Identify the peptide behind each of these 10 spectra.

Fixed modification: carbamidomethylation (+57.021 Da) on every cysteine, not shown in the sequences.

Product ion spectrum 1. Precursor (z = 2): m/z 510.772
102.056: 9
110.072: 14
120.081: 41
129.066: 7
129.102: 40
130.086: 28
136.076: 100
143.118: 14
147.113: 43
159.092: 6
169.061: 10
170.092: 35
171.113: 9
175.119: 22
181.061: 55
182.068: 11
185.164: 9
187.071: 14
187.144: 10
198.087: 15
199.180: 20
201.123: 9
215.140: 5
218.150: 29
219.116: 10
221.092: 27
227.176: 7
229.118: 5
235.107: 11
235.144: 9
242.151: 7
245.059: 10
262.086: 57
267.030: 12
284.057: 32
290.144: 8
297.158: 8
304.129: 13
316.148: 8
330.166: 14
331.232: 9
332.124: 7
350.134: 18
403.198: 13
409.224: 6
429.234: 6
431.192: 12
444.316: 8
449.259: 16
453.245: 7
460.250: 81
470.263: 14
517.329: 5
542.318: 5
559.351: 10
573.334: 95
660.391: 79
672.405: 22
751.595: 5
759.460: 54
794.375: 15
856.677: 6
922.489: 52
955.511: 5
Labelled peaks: 147.113 [y(1) +K] | 218.150 [y(2) +A] | 331.232 [y(3) +L] | 444.316 [y(4) +L] | 559.351 [y(5) +D] | 660.391 [y(6) +T] | 759.460 [y(7) +V] | 262.086 [b(2) +NM[+15.9949]] | 129.102 [y(1)-H2O] | 130.086 [y(1)-NH3] | 201.123 [y(2)-NH3] | 542.318 [y(5)-NH3] | 198.087 [b(2)-CH4SO] | 245.059 [b(2)-NH3] | 297.158 [b(3)-CH4SO] | 316.148 [int VTD] | 330.166 [int TDL] | 429.234 [int VTDL]
Candidate: NM[+15.9949]VTDLLAK - 99%
PTMs: oxidation on M2
Bonds covered: 7 of 8
Neutral mass: 1019.529 Da

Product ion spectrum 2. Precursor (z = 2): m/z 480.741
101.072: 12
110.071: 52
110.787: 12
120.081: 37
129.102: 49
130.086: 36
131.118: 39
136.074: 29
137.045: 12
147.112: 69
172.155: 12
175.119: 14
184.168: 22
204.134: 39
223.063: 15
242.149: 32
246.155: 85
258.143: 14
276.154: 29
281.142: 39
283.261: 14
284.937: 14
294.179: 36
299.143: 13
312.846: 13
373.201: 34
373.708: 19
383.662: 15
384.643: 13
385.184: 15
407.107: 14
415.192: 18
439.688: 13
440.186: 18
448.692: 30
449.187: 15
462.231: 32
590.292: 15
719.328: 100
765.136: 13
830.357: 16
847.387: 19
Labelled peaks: 175.119 [y(1) +R] | 246.155 [y(2) +A] | 462.231 [y(4) +TD] | 590.292 [y(5) +Q] | 719.328 [y(6) +E] | 847.387 [y(7) +Q] | 242.149 [b(2) +LQ] | 830.357 [y(7)-NH3] | 415.192 [y(7)-H2O 2+] | 101.072 [Imm-Q]
Candidate: LQEQTDAR - 99%
PTMs: none
Bonds covered: 6 of 7
Neutral mass: 959.467 Da

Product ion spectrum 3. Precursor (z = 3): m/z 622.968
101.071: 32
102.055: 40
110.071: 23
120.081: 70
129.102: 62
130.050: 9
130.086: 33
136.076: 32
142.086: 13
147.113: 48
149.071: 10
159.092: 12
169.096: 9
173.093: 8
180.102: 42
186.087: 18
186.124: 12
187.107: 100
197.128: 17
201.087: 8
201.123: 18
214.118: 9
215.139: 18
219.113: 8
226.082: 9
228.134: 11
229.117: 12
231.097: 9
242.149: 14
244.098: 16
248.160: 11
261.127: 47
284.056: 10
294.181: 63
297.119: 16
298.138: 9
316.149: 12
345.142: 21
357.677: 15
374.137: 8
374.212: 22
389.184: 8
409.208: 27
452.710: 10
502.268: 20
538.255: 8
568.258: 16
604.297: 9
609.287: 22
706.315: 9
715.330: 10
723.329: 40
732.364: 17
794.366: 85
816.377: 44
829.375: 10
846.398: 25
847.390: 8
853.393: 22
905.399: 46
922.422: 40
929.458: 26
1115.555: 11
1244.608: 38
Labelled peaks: 147.113 [y(1) +K] | 294.181 [y(2) +F] | 409.208 [y(3) +D] | 538.255 [y(4) +E] | 609.287 [y(5) +A] | 723.329 [y(6) +N] | 794.366 [y(7) +A] | 922.422 [y(8) +Q] | 261.127 [b(2) +LM[+15.9949]] | 374.212 [b(3) +L] | 502.268 [b(4) +Q] | 732.364 [b(6) +TE] | 846.398 [b(7) +N] | 129.102 [y(1)-H2O] | 130.086 [y(1)-NH3] | 905.399 [y(8)-NH3] | 452.710 [y(8)-H2O 2+] | 197.128 [b(2)-CH4SO] | 715.330 [b(6)-NH3] | 829.375 [b(7)-NH3] | 173.093 [int AE-CO] | 186.087 [int AN] | 186.124 [int NV-CO] | 201.087 [int AE] | 214.118 [int NV] | 228.134 [int VQ] | 231.097 [int TE] | 242.149 [int LQ] | 345.142 [int TEN] | 389.184 [int M[+15.9949]LQ] | 101.071 [Imm-Q] | 102.055 [Imm-E] | 120.081 [Imm-F]
Candidate: LM[+15.9949]LQTENVQANAEDFK - 99%
PTMs: oxidation on M2
Bonds covered: 13 of 15
Neutral mass: 1865.882 Da

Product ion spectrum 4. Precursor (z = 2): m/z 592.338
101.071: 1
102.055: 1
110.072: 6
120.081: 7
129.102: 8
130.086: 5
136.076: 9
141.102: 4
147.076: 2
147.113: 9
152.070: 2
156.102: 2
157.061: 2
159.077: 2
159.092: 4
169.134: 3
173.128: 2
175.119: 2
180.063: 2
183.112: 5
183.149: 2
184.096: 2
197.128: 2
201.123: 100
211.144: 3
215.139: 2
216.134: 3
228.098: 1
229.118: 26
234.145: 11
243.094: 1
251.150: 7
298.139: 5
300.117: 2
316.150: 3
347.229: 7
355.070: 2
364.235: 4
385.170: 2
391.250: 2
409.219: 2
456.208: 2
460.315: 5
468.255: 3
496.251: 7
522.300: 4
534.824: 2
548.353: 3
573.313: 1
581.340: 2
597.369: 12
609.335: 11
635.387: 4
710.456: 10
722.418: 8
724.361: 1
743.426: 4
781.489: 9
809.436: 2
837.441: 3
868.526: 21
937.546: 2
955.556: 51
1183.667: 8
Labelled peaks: 147.113 [y(1) +K] | 234.145 [y(2) +S] | 347.229 [y(3) +L] | 460.315 [y(4) +L] | 597.369 [y(5) +H] | 710.456 [y(6) +L] | 781.489 [y(7) +A] | 391.250 [y(7) 2+] | 868.526 [y(8) +S] | 955.556 [y(9) +S] | 534.824 [y(10) 2+ +L] | 229.118 [b(2) +DL] | 316.150 [b(3) +S] | 724.361 [b(7)] | 837.441 [b(8) +L] | 129.102 [y(1)-H2O] | 130.086 [y(1)-NH3] | 216.134 [y(2)-H2O] | 937.546 [y(9)-H2O] | 298.139 [b(3)-H2O] | 385.170 [b(4)-H2O] | 456.208 [b(5)-H2O] | 201.123 [a(2)] | 1183.667 [parent] | 159.077 [int SA] | 251.150 [int LH] | 364.235 [int LHL] | 409.219 [int SALH] | 110.072 [Imm-H]
Candidate: DLSSALHLLSK - 99%
PTMs: none
Bonds covered: 10 of 10
Neutral mass: 1182.661 Da

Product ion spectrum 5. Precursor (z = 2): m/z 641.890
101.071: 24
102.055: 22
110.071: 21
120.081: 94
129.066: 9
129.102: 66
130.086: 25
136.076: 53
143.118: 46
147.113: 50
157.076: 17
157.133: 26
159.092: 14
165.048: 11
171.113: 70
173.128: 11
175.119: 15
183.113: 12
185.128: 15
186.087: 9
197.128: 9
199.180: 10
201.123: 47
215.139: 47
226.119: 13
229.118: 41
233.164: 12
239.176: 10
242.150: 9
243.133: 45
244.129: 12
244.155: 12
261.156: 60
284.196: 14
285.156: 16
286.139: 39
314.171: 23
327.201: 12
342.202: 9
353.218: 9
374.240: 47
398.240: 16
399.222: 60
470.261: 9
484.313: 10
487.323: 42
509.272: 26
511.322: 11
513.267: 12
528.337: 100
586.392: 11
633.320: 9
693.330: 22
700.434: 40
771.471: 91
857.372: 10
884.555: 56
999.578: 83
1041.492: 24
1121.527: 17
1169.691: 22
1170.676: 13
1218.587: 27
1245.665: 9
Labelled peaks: 147.113 [y(1) +K] | 261.156 [y(2) +N] | 374.240 [y(3) +L] | 487.323 [y(4) +L] | 586.392 [y(5) +V] | 700.434 [y(6) +N] | 771.471 [y(7) +A] | 884.555 [y(8) +L] | 999.578 [y(9) +D] | 1169.691 [y(11) +GL] | 171.113 [b(2) +LG] | 284.196 [b(3) +L] | 399.222 [b(4) +D] | 129.102 [y(1)-H2O] | 130.086 [y(1)-NH3] | 244.129 [y(2)-NH3] | 143.118 [a(2)] | 157.133 [int LA-CO] | 185.128 [int LA] | 186.087 [int AN] | 201.123 [int LD-CO] | 229.118 [int LD] | 285.156 [int ANV] | 286.139 [int GLD] | 327.201 [int NVL] | 342.202 [int LDL] | 398.240 [int LANV]
Candidate: LGLDLANVLLNK - 99%
PTMs: none
Bonds covered: 11 of 11
Neutral mass: 1281.765 Da

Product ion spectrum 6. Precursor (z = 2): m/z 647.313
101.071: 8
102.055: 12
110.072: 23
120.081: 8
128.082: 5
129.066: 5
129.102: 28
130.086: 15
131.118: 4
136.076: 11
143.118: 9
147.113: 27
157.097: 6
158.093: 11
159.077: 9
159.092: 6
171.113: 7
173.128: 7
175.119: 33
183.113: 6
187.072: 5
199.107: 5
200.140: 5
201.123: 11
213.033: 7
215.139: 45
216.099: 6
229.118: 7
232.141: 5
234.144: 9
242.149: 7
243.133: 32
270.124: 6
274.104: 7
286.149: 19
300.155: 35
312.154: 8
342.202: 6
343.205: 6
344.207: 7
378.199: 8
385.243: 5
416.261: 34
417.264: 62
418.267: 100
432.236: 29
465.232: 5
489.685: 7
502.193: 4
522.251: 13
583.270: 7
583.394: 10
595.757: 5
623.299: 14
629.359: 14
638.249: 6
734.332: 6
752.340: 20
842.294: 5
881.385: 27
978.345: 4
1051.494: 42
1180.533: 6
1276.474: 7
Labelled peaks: 147.113 [y(1) +K] | 234.144 [y(2) +S] | 378.199 [y(4) +GS] | 465.232 [y(5) +S] | 522.251 [y(6) +G] | 623.299 [y(7) +T] | 312.154 [y(7) 2+] | 752.340 [y(8) +E] | 881.385 [y(9) +E] | 1051.494 [y(11) +GL] | 1180.533 [y(12) +E] | 243.133 [b(2) +LE] | 300.155 [b(3) +G] | 129.102 [y(1)-H2O] | 130.086 [y(1)-NH3] | 734.332 [y(8)-H2O] | 215.139 [a(2)] | 102.055 [Imm-E]
Candidate: LEGLEETGSGSSK - 99%
PTMs: none
Bonds covered: 11 of 12
Neutral mass: 1292.611 Da

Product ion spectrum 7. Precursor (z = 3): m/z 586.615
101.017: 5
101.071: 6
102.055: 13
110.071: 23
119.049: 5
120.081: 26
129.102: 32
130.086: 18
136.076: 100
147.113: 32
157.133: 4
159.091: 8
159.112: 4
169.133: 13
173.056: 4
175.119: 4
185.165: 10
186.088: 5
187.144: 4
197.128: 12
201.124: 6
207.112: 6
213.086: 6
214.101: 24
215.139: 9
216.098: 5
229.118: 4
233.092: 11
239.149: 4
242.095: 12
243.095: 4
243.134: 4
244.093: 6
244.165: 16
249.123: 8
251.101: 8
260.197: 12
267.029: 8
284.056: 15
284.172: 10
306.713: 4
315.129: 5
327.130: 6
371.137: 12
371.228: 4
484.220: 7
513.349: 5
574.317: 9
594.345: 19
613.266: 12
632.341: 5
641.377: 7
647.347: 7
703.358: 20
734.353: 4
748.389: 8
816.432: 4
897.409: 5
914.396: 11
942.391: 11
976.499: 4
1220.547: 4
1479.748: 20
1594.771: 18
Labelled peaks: 147.113 [y(1) +K] | 260.197 [y(2) +L] | 574.317 [y(5) +ANE] | 703.358 [y(6) +E] | 816.432 [y(7) +I] | 632.341 [y(11) 2+] | 1479.748 [y(13) +TD] | 1594.771 [y(14) +D] | 942.391 [b(8)] | 129.102 [y(1)-H2O] | 130.086 [y(1)-NH3] | 371.228 [y(3)-H2O] | 251.101 [a(2)] | 914.396 [a(8)] | 315.129 [int EAN] | 102.055 [Imm-E] | 120.081 [Imm-F] | 136.076 [Imm-Y]
Candidate: YDTDRSGFIEANELK - 99%
PTMs: none
Bonds covered: 8 of 14
Neutral mass: 1756.823 Da

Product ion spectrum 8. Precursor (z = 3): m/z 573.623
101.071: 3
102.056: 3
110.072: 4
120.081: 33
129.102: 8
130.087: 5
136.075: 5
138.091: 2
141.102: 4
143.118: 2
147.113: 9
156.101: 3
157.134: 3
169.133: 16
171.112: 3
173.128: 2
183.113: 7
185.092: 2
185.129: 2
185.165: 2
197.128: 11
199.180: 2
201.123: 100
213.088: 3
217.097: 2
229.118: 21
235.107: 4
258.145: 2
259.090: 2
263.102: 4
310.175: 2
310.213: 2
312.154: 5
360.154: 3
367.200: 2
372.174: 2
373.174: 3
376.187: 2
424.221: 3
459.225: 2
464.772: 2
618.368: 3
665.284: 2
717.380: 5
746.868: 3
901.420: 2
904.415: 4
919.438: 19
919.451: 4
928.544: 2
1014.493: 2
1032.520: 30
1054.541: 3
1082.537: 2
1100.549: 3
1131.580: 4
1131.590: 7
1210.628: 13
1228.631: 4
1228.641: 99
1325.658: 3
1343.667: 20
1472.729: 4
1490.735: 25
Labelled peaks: 147.113 [y(1) +K] | 310.175 [y(2) +Y] | 367.200 [y(3) +G] | 424.221 [y(4) +G] | 717.380 [y(6) +RH] | 919.438 [y(8) +SD] | 1032.520 [y(9) +I] | 1131.590 [y(10) +V] | 1228.641 [y(11) +P] | 1343.667 [y(12) +D] | 1490.735 [y(13) +F] | 229.118 [b(2) +DL] | 376.187 [b(3) +F] | 129.102 [y(1)-H2O] | 130.087 [y(1)-NH3] | 901.420 [y(8)-H2O] | 1210.628 [y(11)-H2O] | 1325.658 [y(12)-H2O] | 1472.729 [y(13)-H2O] | 201.123 [a(2)] | 169.133 [int PV-CO] | 185.092 [int DP-CO] | 197.128 [int PV] | 213.088 [int DP] | 235.107 [int FD-CO] | 263.102 [int FD] | 310.213 [int PVI] | 312.154 [int DPV] | 360.154 [int FDP] | 459.225 [int FDPV] | 110.072 [Imm-H] | 120.081 [Imm-F] | 136.075 [Imm-Y]
Candidate: DLFDPVISDRHGGYK - 99%
PTMs: none
Bonds covered: 11 of 14
Neutral mass: 1717.847 Da

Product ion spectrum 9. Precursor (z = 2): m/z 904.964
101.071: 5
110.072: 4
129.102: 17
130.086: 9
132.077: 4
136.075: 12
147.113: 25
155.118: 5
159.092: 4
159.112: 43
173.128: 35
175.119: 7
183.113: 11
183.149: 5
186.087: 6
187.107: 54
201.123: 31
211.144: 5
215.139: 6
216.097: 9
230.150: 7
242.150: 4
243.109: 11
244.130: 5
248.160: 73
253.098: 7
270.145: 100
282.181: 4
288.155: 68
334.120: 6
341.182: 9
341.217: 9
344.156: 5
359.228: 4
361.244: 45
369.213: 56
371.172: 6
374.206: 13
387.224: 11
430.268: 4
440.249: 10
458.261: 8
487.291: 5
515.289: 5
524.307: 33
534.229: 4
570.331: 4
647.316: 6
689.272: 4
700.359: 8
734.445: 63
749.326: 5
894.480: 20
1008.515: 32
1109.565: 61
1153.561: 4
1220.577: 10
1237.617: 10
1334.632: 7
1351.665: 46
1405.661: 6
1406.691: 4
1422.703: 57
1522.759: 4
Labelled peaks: 147.113 [y(1) +K] | 248.160 [y(2) +T] | 361.244 [y(3) +I] | 524.307 [y(4) +Y] | 734.445 [y(6) +PL] | 894.480 [y(7) +C] | 1008.515 [y(8) +N] | 1109.565 [y(9) +T] | 1237.617 [y(10) +Q] | 1351.665 [y(11) +N] | 1422.703 [y(12) +A] | 187.107 [b(2) +SV] | 288.155 [b(3) +T] | 387.224 [b(4) +V] | 458.261 [b(5) +A] | 700.359 [b(7) +NQ] | 129.102 [y(1)-H2O] | 130.086 [y(1)-NH3] | 230.150 [y(2)-H2O] | 1334.632 [y(11)-NH3] | 270.145 [b(3)-H2O] | 369.213 [b(4)-H2O] | 440.249 [b(5)-H2O] | 159.112 [a(2)] | 359.228 [a(4)] | 430.268 [a(5)] | 173.128 [int VT-CO] | 183.113 [int VT-H2O] | 183.149 [int PL-CO] | 186.087 [int AN] | 201.123 [int VT] | 211.144 [int PL] | 215.139 [int IT] | 216.097 [int TN] | 243.109 [int NQ] | 344.156 [int NQT] | 371.172 [int CPL] | 374.206 [int PLY] | 487.291 [int PLYI] | 101.071 [Imm-Q] | 136.075 [Imm-Y]
Candidate: SVTVANQTNCPLYITK - 99%
PTMs: only the fixed ones
Bonds covered: 13 of 15
Neutral mass: 1807.913 Da

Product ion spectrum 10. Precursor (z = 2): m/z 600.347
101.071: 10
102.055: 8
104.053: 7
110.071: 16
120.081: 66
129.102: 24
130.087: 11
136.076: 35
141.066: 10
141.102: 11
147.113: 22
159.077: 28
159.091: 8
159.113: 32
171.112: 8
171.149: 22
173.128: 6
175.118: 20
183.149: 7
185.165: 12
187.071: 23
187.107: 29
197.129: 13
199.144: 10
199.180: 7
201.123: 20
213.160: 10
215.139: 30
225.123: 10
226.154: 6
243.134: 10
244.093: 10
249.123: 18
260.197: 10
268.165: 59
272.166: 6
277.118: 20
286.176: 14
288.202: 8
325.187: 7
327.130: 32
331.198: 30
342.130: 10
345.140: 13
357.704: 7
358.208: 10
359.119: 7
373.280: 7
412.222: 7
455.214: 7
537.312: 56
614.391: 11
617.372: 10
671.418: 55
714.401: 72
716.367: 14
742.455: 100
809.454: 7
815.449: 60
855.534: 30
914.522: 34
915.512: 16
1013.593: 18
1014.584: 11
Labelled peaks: 147.113 [y(1) +K] | 260.197 [y(2) +L] | 373.280 [y(3) +I] | 714.401 [y(6) +PED] | 357.704 [y(6) 2+] | 815.449 [y(7) +T] | 914.522 [y(8) +V] | 1013.593 [y(9) +V] | 187.107 [b(2) +VS] | 286.176 [b(3) +V] | 129.102 [y(1)-H2O] | 130.087 [y(1)-NH3] | 268.165 [b(3)-H2O] | 159.113 [a(2)] | 342.130 [int PED] | 455.214 [int PEDI] | 102.055 [Imm-E]
Candidate: VSVVTPEDILK - 99%
PTMs: none
Bonds covered: 7 of 10
Neutral mass: 1198.679 Da

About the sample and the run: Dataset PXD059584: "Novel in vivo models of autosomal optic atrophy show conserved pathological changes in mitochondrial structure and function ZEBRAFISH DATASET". This sample is of Danio rerio origin. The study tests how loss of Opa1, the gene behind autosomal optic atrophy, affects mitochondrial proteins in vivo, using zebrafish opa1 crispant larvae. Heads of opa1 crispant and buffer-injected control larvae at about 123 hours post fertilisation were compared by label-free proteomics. The peptides come from proteins digested with trypsin. Source instrument: Q Exactive. The software merged each recognised isotope cluster into one peak at charge 1.